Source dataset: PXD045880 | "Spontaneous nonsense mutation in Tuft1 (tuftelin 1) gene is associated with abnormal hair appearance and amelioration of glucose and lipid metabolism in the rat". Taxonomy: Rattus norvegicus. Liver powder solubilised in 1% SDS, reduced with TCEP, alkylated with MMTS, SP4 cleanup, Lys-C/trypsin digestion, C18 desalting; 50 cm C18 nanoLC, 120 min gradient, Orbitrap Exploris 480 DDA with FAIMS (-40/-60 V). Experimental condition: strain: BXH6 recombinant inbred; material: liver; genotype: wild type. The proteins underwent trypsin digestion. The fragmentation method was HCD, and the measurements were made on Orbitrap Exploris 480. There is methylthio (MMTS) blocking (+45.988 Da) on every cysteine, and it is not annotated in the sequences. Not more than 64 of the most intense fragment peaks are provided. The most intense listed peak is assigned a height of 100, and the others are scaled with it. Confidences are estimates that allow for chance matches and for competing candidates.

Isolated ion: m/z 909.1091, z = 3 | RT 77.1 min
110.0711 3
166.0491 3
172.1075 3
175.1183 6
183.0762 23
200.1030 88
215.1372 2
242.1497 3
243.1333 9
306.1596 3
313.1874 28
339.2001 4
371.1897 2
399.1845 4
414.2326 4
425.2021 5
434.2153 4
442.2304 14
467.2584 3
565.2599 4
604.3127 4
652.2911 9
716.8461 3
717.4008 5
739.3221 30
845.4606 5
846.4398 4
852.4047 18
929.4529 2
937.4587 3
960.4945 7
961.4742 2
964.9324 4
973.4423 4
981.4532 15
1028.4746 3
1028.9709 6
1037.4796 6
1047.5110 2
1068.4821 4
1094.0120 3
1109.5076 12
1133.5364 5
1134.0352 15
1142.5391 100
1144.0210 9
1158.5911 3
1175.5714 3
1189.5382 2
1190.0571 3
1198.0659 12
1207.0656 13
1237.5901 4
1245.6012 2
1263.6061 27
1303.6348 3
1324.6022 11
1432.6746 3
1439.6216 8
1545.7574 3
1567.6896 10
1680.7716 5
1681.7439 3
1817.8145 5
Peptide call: AQLEPLQQHLQDSQQEISSMQMR
Match confidence: high, 99%
Competing matches: none
Theoretical neutral mass: 2724.2959 Da | Precursor mass error: +3.5 ppm | Share of listed intensity explained: 87% | Cleavages seen: 20 of 22 | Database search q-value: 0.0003 | Precursor neutral mass: 2724.305 Da
Interpreted peaks:
110.07: imm(H)
172.11: a(2)
175.12: y(1)
183.08: b(2)-17
200.10: b(2)
215.14: LE-28 internal
242.15: QL internal
243.13: LE internal
306.16: y(2)
313.19: b(3)
339.20: PLQ internal
371.19: QLE internal
414.23: a(4)
425.20: b(4)-17
434.22: y(3)
442.23: b(4)
467.26: PLQQ internal
565.26: y(4)
652.29: y(5)
717.40: PLQQHL internal
739.32: y(6)
852.40: y(7)
937.46: b(16)(2+)
964.93: y(16)-17(2+)
973.44: y(16)(2+)
981.45: y(8)
1028.47: y(17)-18(2+)
1028.97: y(17)-17(2+)
1037.48: y(17)(2+)
1094.01: y(18)(2+)
1109.51: y(9)
1133.54: y(19)-18(2+)
1134.04: y(19)-17(2+)
1142.54: y(19)(2+)
1198.07: y(20)-18(2+)
1207.07: y(20)(2+)
1263.61: y(21)(2+)
1324.60: y(11)
1439.62: y(12)
1567.69: y(13)
1680.77: y(14)
1817.81: y(15)